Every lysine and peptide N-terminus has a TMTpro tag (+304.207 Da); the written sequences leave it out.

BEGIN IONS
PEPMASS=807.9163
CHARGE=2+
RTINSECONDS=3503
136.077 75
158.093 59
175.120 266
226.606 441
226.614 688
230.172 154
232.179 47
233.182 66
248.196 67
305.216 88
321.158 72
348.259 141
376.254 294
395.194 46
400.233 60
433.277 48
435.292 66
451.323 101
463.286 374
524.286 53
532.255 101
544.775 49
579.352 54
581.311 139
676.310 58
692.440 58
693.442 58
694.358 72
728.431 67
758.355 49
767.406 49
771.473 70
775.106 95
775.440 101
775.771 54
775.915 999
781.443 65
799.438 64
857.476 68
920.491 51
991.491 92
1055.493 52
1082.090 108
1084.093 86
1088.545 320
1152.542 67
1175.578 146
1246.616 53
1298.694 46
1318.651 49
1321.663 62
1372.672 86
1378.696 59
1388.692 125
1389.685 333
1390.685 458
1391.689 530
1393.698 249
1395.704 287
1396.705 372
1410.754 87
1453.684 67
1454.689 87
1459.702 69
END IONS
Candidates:
* ASPPAESM[Oxidation]SVYR (99%)
PTMs: oxidation on M8
Chemical formula: C63[13C]7H112N16[15N]2O23S
Monoisotopic mass: 1613.8044 Da
Precursor error: +8.4 ppm
Matched intensity: 36%
Cleavages seen: 7 of 11
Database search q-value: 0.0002
Protein: Protein TANC2 (Tanc2, A2A690)
Protein positions: 1548-1559
Species: Mus musculus
Matched peaks: 136.077 = immonium Y; 158.093 = y1-NH3; 175.120 = y1; 305.216 = whole tag; 321.158 = y2-NH3; 348.259 = a1; 376.254 = b1; 435.292 = a2; 463.286 = b2; 524.286 = y4; 694.358 = y6-CH4SO; 728.431 = b5; 758.355 = y6; 775.915 = p-CH4SO++; 857.476 = b6; 991.491 = y9-CH4SO; 1055.493 = y9; 1088.545 = y10-CH4SO; 1152.542 = y10; 1175.578 = y11-CH4SO

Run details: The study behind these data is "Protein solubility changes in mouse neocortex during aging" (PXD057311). The specimen is from Mus musculus. For digestion, trypsin was used. Peptides were fragmented with HCD and the spectra were recorded on Orbitrap Exploris 480.